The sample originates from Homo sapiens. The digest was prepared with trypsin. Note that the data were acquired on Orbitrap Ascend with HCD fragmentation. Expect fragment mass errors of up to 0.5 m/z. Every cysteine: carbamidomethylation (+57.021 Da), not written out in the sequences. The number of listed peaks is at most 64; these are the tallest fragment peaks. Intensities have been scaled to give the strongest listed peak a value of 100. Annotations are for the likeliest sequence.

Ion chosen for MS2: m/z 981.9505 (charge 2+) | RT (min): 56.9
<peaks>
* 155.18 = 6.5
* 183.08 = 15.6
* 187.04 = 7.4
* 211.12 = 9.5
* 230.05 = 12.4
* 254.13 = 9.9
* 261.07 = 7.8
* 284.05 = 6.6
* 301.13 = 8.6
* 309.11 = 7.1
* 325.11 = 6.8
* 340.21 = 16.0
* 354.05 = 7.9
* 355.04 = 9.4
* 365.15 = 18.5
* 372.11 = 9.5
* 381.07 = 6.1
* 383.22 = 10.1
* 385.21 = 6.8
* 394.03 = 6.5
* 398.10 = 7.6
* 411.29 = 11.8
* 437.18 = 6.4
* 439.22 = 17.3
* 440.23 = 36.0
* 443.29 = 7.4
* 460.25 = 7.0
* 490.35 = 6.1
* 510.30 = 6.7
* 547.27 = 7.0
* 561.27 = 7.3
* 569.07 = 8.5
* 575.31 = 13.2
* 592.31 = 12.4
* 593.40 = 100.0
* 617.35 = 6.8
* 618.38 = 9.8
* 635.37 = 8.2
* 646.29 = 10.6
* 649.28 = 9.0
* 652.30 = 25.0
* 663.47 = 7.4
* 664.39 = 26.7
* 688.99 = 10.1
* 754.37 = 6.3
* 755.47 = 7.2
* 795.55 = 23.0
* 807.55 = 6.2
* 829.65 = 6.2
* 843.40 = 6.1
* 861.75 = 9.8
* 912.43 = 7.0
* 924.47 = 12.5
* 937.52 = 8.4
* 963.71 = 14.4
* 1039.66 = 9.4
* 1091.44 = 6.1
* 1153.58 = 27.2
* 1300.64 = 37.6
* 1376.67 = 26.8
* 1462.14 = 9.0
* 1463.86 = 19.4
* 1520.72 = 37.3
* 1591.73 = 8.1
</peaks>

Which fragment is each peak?
593.40: y_5
1300.64: y_11
1520.72: y_13
1153.58: y_10
664.39: y_6
795.55: y_7
1463.86: y_12
365.15: y_3-H2O
575.31: y_5-H2O
924.47: y_8
646.29: b_7-NH3
383.22: y_3
254.13: y_2
372.11: b_4
355.04: b_4-NH3
1039.66: y_9
937.52: y_17-H2O(2+)
635.37: a_7
1591.73: y_14
354.05: b_4-H2O
663.47: b_7
443.29: b_5
155.18: y_1

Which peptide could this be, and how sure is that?
AANDAGYFNDEMAPIEVK[Label:13C(6)15N(2)]
How sure: 99%

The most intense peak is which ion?
Peak at m/z 593.40, assigned y_5: the last 5 residues (PIEVK), charge 1+.

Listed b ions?
b4, b5 and b7.